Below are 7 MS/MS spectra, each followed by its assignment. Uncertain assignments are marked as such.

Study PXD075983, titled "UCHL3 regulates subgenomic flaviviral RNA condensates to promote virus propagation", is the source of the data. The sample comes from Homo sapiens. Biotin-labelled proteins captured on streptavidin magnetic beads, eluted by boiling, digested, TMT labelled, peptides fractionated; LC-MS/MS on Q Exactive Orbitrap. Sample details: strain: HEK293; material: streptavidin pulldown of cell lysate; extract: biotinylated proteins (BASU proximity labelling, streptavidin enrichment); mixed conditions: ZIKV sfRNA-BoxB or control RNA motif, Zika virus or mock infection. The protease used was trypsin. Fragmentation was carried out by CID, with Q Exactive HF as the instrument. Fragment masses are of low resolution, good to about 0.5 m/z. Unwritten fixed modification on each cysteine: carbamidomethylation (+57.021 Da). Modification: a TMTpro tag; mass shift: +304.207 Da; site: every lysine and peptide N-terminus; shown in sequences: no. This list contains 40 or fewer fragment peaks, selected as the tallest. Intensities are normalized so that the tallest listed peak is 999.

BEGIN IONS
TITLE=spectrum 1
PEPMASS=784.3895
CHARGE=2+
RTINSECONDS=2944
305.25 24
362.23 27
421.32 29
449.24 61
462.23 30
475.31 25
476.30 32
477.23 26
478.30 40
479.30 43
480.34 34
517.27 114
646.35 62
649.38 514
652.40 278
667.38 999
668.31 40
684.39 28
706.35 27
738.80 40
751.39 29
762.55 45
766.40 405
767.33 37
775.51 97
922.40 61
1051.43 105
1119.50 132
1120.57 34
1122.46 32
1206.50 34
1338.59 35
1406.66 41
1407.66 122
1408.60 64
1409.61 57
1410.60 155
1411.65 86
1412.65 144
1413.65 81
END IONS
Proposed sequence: GSPCSEEAGTLR
Match confidence: strong, 90%
PTMs: only the fixed ones; Calculated mass: 1566.7633 Da; Error: +0.8 ppm; Explained intensity: 17%; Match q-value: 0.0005; Protein: Fanconi anemia group I protein (FANCI, Q9NVI1); Neutral mass: 1566.764 Da
Annotated peaks: y5 (517.27), y6 (646.35), y10 (1119.50), y11 (1206.50), b1 (362.23), b2 (449.24), b4 (706.35), b6 (922.40), b7 (1051.43), b8 (1122.46), a2 (421.32), y10 isotope (1120.57)

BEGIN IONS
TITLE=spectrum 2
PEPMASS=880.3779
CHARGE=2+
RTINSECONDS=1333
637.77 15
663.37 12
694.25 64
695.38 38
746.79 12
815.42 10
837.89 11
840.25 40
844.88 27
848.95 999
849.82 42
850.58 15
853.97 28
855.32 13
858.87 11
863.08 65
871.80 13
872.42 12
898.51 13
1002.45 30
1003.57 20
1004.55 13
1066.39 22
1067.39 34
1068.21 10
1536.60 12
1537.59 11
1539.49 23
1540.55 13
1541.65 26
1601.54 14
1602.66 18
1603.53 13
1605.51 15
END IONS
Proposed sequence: CNDM(ox)QQSGSCPR
Match confidence: weak, 60%
Neutral mass: 1758.741 Da
Annotated peaks: y9 (1066.39), b3 (694.25), b3 isotope (695.38)

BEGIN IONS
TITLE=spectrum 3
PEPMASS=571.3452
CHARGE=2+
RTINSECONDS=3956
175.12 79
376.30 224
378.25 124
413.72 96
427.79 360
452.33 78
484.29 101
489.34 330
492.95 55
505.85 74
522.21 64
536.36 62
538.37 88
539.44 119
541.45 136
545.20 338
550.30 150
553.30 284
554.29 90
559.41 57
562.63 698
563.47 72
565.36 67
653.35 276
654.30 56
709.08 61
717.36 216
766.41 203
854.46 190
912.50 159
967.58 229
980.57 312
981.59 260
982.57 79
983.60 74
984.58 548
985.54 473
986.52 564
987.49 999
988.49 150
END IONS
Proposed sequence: ALPMHIR
Match confidence: strong, 95%
PTMs: only the fixed ones; Calculated mass: 1140.6762 Da; Error: -0.3 ppm; Explained intensity: 34%; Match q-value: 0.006; Protein: Beta-lactoglobulin (LGB, P02754); Neutral mass: 1140.676 Da
Annotated peaks: y1 (175.12), y5 (653.35), y6 (766.41), b1 (376.30), b2 (489.34), b4 (717.36), b5 (854.46), b5 2+ (427.79), b6 (967.58), b6 2+ (484.29), prec-H2O 2+ (562.63), y5 isotope (654.30)

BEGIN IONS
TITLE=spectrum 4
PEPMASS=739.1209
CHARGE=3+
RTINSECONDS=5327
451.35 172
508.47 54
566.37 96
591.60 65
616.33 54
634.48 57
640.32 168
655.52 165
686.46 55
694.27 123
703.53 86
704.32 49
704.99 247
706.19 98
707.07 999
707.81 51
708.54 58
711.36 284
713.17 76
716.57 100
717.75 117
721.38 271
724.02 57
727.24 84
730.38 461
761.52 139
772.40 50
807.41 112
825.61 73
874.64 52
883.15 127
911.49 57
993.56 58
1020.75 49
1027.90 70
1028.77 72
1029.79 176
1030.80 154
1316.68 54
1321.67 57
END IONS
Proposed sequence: TKETIQVLQDK
Match confidence: very strong, 99%
PTMs: only the fixed ones; Calculated mass: 2214.3405 Da; Error: +0.2 ppm; Explained intensity: 25%; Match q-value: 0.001; Protein: Centromere-associated protein E (CENPE, Q02224); Neutral mass: 2214.341 Da
Annotated peaks: y1 (451.35), y2 (566.37), y3 (694.27), y4 (807.41), b5 2+ (591.60), b6 2+ (655.52), b7 2+ (704.99), b8 2+ (761.52), b9 2+ (825.61), b10 2+ (883.15)

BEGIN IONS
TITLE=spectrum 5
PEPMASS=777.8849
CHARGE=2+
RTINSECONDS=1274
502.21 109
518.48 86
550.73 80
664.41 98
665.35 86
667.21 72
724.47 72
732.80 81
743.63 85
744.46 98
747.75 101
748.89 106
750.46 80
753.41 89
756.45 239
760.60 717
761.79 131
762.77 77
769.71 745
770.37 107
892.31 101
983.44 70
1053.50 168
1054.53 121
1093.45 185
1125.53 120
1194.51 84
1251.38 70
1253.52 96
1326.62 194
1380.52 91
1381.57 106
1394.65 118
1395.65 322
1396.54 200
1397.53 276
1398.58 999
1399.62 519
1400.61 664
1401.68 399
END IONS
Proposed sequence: GTSNGCTAAQQR
Match confidence: strong, 90%
PTMs: only the fixed ones; Calculated mass: 1553.7541 Da; Error: +0.7 ppm; Explained intensity: 16%; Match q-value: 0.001; Protein: BTB/POZ domain-containing protein 8 (BTBD8, Q5XKL5); Neutral mass: 1553.755 Da
Annotated peaks: y4 (502.21), b4 (664.41), b8 (1053.50), b11 (1380.52), prec-NH3 2+ (769.71), b8 isotope (1054.53)

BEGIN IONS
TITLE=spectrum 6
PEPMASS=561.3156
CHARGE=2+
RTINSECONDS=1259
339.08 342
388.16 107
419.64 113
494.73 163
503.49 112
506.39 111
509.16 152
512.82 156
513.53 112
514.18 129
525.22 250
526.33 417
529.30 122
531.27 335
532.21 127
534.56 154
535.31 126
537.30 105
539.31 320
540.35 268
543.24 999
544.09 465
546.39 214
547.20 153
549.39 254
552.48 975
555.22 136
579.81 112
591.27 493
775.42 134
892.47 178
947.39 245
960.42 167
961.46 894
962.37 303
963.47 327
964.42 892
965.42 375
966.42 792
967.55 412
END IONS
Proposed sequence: GTQPSTAR
Match confidence: strong, 90%
PTMs: only the fixed ones; Calculated mass: 1120.6161 Da; Error: +0.5 ppm; Explained intensity: 20%; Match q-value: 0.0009; Protein: Structural maintenance of chromosomes protein 4 (SMC4, Q9NTJ3); Neutral mass: 1120.617 Da
Annotated peaks: y5 (531.27), b3 (591.27), b5 (775.42), b7 (947.39), y5-NH3 (514.18), prec-H2O 2+ (552.48), y5 isotope (532.21)

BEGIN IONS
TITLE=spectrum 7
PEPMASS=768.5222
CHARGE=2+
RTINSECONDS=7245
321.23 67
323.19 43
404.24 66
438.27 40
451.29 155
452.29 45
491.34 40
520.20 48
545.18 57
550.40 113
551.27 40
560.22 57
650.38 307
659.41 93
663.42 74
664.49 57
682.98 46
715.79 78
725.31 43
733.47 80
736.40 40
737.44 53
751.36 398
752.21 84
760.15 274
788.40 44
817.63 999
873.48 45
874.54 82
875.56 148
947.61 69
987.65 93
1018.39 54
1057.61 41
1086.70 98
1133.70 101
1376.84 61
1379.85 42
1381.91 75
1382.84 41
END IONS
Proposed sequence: VSVGLLLVK
Match confidence: strong, 90%
PTMs: only the fixed ones; Calculated mass: 1535.0307 Da; Error: -0.6 ppm; Explained intensity: 14%; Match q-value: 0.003; Protein: Pancreatic adenocarcinoma up-regulated factor (ZG16B, Q96DA0); Neutral mass: 1535.030 Da
Annotated peaks: y1 (451.29), y2 (550.40), y3 (663.42), b1 (404.24), b2 (491.34), b6 (873.48), a8 (1057.61), y1 isotope (452.29), y2 isotope (551.27)